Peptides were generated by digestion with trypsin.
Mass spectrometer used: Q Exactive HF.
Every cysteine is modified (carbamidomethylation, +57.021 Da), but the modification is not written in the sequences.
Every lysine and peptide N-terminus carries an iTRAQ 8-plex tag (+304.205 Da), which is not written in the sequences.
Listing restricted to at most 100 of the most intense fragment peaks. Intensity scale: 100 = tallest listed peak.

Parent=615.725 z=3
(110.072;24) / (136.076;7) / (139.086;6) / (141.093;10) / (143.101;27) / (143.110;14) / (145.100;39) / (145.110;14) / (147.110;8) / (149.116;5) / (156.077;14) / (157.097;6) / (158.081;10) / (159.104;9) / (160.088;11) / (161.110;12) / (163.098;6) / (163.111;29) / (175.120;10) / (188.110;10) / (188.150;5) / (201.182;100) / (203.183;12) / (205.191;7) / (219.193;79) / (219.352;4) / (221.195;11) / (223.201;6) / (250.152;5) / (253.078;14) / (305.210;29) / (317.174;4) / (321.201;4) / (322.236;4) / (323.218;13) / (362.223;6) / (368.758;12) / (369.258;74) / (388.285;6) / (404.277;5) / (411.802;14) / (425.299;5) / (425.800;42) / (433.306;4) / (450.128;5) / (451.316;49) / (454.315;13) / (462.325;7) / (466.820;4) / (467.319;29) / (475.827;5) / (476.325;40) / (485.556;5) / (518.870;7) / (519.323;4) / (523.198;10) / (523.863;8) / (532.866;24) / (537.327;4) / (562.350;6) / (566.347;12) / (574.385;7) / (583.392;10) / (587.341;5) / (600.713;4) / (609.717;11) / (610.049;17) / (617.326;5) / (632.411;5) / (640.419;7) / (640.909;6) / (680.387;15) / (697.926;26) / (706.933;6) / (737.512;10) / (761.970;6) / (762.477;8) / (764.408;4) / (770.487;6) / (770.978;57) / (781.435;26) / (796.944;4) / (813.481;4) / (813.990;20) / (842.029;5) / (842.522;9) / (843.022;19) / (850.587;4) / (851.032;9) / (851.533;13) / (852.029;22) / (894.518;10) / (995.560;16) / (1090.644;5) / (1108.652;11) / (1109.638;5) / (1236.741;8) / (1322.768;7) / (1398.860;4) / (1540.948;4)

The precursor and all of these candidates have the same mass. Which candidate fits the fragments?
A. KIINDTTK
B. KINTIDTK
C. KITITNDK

C, i.e. KITITNDK. The b and y ion matches total 8 for A, 8 for B and 16 for C.

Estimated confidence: secure, 99%
Fragment matches:
- 305.210: tag ion
- 369.258: b1²⁺
- 425.800: b2²⁺
- 433.306: y1-H2O
- 451.316: y1
- 467.319: b3-H2O²⁺
- 476.325: b3²⁺
- 523.863: b4-H2O²⁺
- 532.866: b4²⁺
- 566.347: y2
- 574.385: b5-H2O²⁺
- 583.392: b5²⁺
- 609.717: p-H2O³⁺
- 610.049: p-NH3³⁺
- 640.419: b6²⁺
- 680.387: y3
- 697.926: b7²⁺
- 737.512: b1
- 764.408: y4-NH3
- 781.435: y4
- 850.587: b2
- 894.518: y5
- 995.560: y6
- 1090.644: y7-H2O
- 1108.652: y7